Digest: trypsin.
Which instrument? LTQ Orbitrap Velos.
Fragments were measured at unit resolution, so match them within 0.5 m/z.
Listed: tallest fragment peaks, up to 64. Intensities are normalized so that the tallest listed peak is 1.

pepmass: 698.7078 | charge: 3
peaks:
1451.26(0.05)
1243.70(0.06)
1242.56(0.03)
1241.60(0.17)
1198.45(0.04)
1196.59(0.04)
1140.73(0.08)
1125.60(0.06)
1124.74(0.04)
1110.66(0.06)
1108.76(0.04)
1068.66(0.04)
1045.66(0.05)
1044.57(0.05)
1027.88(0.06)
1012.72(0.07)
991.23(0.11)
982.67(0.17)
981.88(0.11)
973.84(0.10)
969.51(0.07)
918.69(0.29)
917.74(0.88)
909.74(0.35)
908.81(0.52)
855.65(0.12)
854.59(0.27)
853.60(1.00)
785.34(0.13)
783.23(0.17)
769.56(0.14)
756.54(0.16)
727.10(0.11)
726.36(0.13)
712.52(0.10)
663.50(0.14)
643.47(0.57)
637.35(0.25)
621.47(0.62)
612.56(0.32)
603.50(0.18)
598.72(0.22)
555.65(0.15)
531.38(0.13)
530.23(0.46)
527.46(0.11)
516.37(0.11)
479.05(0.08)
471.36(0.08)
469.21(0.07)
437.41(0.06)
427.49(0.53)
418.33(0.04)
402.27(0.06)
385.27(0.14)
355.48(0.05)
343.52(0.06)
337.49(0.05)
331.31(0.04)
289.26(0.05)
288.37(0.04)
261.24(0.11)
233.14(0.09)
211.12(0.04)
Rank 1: no peptide assigned
Measured neutral mass: 2093.102 Da